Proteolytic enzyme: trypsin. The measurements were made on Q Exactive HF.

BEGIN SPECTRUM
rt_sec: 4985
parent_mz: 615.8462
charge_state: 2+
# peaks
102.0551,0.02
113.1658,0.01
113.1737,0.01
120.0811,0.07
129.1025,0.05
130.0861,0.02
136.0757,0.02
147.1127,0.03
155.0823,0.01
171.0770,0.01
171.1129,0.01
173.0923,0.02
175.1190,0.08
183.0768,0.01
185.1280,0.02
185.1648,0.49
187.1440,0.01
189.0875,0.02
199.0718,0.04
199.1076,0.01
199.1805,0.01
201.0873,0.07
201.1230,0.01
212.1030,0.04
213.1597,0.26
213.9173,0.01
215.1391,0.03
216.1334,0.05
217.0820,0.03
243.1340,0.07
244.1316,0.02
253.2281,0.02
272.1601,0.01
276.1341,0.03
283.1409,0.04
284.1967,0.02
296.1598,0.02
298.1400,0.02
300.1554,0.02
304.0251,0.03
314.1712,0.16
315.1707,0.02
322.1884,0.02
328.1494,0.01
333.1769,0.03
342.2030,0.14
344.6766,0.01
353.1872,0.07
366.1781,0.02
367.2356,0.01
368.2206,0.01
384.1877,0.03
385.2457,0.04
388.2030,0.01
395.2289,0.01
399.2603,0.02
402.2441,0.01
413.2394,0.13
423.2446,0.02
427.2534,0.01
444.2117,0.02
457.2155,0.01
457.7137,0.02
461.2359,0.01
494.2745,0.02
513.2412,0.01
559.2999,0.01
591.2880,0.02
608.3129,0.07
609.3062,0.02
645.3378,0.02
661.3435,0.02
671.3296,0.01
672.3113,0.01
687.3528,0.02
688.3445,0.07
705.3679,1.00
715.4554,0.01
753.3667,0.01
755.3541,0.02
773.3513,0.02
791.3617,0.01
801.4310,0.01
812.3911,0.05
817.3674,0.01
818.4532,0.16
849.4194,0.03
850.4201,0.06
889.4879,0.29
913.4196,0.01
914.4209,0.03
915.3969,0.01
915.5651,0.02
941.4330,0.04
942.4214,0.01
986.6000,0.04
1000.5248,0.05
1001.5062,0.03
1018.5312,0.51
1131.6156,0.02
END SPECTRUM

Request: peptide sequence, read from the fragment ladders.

Given a precursor m/z of 615.8462 and a charge of 2+, the neutral mass equals 1229.678 Da.

With water plus a proton (19.018) as the starting point, the y ladder from the C-terminus reads:
y1 175.1190: +156.1012 = R
y2 322.1884: +147.0694 = F
y4 494.2745: +172.0861 = a gap that fits A + T (order open)
y5 608.3129: +114.0384 = N
y6 705.3679: +97.0550 = P
y7 818.4532: +113.0853 = L/I
y8 889.4879: +71.0347 = A
y9 1018.5312: +129.0433 = E
y10 1131.6156: +113.0844 = L/I
Subtract the last y ion from the whole peptide (MH+): 99.07 = V

The b-ion series, read from the N-terminus, with a start of 1.007 (one proton):
b2 213.1597: +212.1524 = a gap that fits L/I + V (order open)
b3 342.2030: +129.0433 = E
b4 413.2394: +71.0364 = A

So far the sequence reads VLEALPN<172.0861>FR, with masses in place of the unread parts. Any L could be I.

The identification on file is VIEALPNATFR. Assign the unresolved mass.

The gap of 172.0861 is AT, calculated 172.085.
Calculated mass 1229.677 Da; observed 1229.678 Da.

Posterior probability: 99%
Fragment ions: imm(E) 102.0551, imm(F) 120.0811, internal AT-H2O 155.0823, internal AT 173.0923, y1 175.1190, internal EA-H2O 183.0768, internal AL 185.1280, a2 185.1648, internal EA 201.0873, internal PN 212.1030, b2 213.1597, internal IE-CO 215.1391, internal IE 243.1340, internal PNA 283.1409, internal IEA-H2O 296.1598, internal IEA 314.1712, y2 322.1884, b3 342.2030, y6-NH3++ 344.6766, y6++ 353.1872, internal PNAT 384.1877, a4 385.2457, b4-H2O 395.2289, b4 413.2394, internal IEAL 427.2534, y4 494.2745, y5-NH3 591.2880, y5 608.3129, y6-H2O 687.3528, y6-NH3 688.3445, y6 705.3679, y7-NH3 801.4310, y7 818.4532, y8 889.4879, y9-H2O 1000.5248, y9-NH3 1001.5062, y9 1018.5312, y10 1131.6156